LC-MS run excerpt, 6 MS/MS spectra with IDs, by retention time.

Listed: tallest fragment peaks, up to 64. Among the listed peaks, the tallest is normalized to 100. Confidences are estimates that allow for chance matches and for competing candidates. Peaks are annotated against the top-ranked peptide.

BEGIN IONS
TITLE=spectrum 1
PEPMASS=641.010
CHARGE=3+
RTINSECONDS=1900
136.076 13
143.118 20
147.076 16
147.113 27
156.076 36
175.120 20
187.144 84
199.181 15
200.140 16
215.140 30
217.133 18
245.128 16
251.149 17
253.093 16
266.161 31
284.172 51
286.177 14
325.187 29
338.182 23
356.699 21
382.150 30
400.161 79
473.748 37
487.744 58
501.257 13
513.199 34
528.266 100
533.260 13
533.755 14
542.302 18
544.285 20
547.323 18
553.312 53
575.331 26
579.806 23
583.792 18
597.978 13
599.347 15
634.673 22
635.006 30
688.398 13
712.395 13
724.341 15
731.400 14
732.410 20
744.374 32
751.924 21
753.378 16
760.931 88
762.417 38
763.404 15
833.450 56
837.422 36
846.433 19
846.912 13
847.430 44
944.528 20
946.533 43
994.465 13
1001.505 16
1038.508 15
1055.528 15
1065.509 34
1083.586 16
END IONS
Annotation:
147.113  y1 +K
284.172  y2 +H
599.347  y5 +TTL
762.417  y6 +Y
833.450  y7 +A
946.533  y8 +L
1083.586  y9 +H
542.302  y9^2
712.395  y12^2 +VQL
760.931  y13^2 +P
553.312  y14^3 +H
400.161  b3 +FDH
724.341  b6 +PVQ
837.422  b7 +L
487.744  b8^2 +H
544.285  b9^2 +L
579.806  b10^2 +A
266.161  y2-H2O
751.924  y13-H2O^2
382.150  b3-H2O
753.378  b13-H2O^2
634.673  parent-H2O^3
635.006  parent-NH3^3
187.144  TL-CO internal
215.140  TL internal
251.149  LH internal
253.093  DH internal
325.187  PVQ internal
575.331  PVQLH internal
136.076  imm Y
Ranked matches:
* FDHPVQLHLAYTTLHK with an M+1 precursor, 99%
Species: Psylliodes chrysocephalus

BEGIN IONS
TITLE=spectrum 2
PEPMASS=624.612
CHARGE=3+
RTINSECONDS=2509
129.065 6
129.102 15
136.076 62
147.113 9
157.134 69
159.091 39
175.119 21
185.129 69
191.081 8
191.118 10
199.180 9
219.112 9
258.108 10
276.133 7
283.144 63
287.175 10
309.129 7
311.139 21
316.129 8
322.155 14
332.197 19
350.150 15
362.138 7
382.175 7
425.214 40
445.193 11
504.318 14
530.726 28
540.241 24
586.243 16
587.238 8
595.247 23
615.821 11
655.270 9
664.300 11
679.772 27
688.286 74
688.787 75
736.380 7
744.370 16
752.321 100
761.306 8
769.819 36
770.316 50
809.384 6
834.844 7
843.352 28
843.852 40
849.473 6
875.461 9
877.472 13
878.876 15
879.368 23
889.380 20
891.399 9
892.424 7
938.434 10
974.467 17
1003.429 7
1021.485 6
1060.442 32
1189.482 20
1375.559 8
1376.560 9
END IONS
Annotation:
175.119  y1 +R
425.214  y3 +YS
540.241  y4 +D
655.270  y5 +D
752.321  y6 +P
889.380  y7 +H
445.193  y7^2
1003.429  y8 +N
1060.442  y9 +G
530.726  y9^2
1189.482  y10 +E
595.247  y10^2
1375.559  y11 +W
688.286  y11^2
769.819  y12^2 +Y
843.352  y13^2 +F
878.876  y14^2 +A
185.129  b2 +IA
332.197  b3 +F
586.243  y10-H2O^2
679.772  y11-NH3^2
761.306  y12-NH3^2
834.844  y13-NH3^2
157.134  a2
191.118  AF-CO internal
219.112  AF internal
283.144  FY-CO internal
309.129  GNH internal
311.139  FY internal
316.129  WE internal
322.155  YW-CO internal
350.150  YW internal
382.175  AFY internal
136.076  imm Y
159.091  imm W
688.787  y11^2 13C
770.316  y12^2 13C
843.852  y13^2 13C
1376.560  y11 13C
Ranked matches:
* IAFYWEGNHPDDYSR with an M+2 precursor, 99%
Species: Psylliodes chrysocephalus

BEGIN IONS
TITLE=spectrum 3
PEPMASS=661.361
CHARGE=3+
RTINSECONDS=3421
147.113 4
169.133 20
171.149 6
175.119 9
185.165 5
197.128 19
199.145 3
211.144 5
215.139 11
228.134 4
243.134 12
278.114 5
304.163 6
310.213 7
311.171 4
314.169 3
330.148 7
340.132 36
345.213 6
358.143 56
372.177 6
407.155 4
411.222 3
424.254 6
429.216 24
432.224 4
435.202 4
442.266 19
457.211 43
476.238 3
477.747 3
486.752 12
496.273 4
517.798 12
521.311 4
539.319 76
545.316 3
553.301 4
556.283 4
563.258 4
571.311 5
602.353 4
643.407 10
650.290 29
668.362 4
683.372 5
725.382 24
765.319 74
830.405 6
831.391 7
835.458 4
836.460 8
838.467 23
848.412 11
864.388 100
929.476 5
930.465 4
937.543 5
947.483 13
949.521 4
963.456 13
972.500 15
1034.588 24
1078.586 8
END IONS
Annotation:
147.113  y1 +K
345.213  y3 +PT
539.319  y5 +PP
668.362  y6 +E
725.382  y7 +G
838.467  y8 +I
937.543  y9 +V
1034.588  y10 +P
517.798  y10^2
228.134  b3 +VGA
442.266  b5 +TI
571.311  b6 +E
848.412  b8 +YN
947.483  b9 +V
521.311  y5-H2O
411.222  y8-NH3^2
311.171  b4-H2O
424.254  b5-H2O
553.301  b6-H2O
830.405  b8-H2O
831.391  b8-NH3
929.476  b9-H2O
930.465  b9-NH3
310.213  PVI internal
407.155  EYN internal
496.273  PVIGE internal
Ranked matches:
* VGATIEYNVPVIGEPPPTK with an M+1 precursor, 99%
Species: Psylliodes chrysocephalus

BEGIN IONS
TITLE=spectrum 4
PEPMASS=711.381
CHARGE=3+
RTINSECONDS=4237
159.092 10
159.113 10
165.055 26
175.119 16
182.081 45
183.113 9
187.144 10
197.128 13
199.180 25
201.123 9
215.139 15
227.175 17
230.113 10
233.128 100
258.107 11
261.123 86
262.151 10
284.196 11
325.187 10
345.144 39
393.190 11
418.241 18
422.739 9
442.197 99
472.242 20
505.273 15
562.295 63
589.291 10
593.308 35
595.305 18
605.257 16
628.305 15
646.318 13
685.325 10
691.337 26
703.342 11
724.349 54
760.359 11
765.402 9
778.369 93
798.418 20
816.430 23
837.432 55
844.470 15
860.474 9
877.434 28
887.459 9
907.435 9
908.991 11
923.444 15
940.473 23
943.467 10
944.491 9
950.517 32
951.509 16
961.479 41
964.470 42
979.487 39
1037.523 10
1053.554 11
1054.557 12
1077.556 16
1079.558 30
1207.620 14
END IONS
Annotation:
175.119  y1 +R
262.151  y2 +S
418.241  y4 +GV
505.273  y5 +S
562.295  y6 +G
691.337  y7 +E
778.369  y8 +S
877.434  y9 +V
964.470  y10 +S
1077.556  y11 +L
227.175  b2 +LL
940.473  b9
1053.554  b10 +L
760.359  y8-H2O
943.467  y19-H2O^2
923.444  b9-NH3
199.180  a2
1054.557  b10 13C
Ranked matches:
* LLNAGNVEELLSVSEGSGVSR with an M+2 precursor, 90%
Species: Psylliodes chrysocephalus

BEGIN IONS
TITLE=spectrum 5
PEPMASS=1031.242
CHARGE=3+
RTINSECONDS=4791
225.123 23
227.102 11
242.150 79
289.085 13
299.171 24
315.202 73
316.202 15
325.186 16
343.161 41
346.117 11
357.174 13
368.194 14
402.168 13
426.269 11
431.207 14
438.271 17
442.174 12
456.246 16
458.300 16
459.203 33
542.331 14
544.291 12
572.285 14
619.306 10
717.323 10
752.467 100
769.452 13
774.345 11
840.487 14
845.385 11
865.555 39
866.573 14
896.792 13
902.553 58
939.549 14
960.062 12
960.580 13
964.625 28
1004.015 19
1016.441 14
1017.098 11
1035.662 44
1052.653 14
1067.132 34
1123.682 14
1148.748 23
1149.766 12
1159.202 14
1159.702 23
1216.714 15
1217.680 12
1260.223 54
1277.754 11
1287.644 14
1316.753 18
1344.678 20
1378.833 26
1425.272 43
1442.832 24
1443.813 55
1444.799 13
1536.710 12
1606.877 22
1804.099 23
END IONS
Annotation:
315.202  y3 +PAK
542.331  y5 +NL
752.467  y7 +PI
865.555  y8 +L
964.625  y9 +V
1035.662  y10 +A
1148.748  y11 +I
1378.833  y13 +TE
1804.099  y17
902.553  y17^2
960.062  y18^2 +D
1067.132  y20^2 +TL
1123.682  y21^2 +L
1159.202  y22^2 +A
1216.714  y23^2 +D
1260.223  y24^2 +S
1316.753  y25^2 +I
1425.272  y27^2 +GC(cam)
242.150  b2 +LQ
299.171  b3 +G
459.203  b4 +C(cam)
572.285  b5 +I
774.345  b7 +SD
845.385  b8 +A
1287.644  b12
225.123  b2-NH3
442.174  b4-NH3
431.207  a4
544.291  a5
325.186  PIN internal
346.117  QGC(cam) internal
426.269  PSLK internal
438.271  LPIN internal
1159.702  y22^2 13C
Ranked matches:
* LQGC(cam)ISDALTLDPSLKTEIAVLPINLPAK with an M+1 precursor, 99%
Species: Psylliodes chrysocephalus

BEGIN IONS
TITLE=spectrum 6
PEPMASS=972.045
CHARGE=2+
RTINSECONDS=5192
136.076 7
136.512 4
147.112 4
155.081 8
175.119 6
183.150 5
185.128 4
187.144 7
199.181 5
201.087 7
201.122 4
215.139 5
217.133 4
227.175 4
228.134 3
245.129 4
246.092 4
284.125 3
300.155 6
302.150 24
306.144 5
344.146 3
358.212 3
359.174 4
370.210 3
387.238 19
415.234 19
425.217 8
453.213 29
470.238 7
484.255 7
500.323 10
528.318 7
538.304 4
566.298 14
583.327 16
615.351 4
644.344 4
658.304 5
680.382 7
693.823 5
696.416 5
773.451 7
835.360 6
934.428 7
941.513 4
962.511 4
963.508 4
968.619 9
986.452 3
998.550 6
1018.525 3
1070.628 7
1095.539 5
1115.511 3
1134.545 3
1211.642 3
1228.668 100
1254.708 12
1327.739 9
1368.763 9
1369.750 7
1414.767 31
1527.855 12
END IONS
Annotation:
175.119  y1 +R
1018.525  y8
1228.668  y10 +PL
1327.739  y11 +V
1414.767  y12 +S
1527.855  y13 +I
155.081  b2 +GP
302.150  b3 +F
415.234  b4 +L
528.318  b5 +I
615.351  b6 +S
1211.642  y10-NH3
387.238  a4
500.323  a5
187.144  TI-CO internal
199.181  LI-CO internal
201.122  IS internal
215.139  TI internal
217.133  PF-CO internal
227.175  LI internal
228.134  IN internal
245.129  PF internal
358.212  PFL internal
Ranked matches:
* GPFLISVPLSTIINWER with an M+1 precursor, 99%
Species: Psylliodes chrysocephalus

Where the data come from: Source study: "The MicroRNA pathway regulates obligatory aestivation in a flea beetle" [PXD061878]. The sample was prepared from Psylliodes chrysocephalus. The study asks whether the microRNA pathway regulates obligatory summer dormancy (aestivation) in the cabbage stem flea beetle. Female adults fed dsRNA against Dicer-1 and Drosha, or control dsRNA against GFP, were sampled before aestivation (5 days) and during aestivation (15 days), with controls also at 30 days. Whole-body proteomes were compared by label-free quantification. Conditions of this sample: material: whole body, adult females (pool of 4). Protease for the digest: trypsin. Note that the data were acquired on Q Exactive with HCD fragmentation.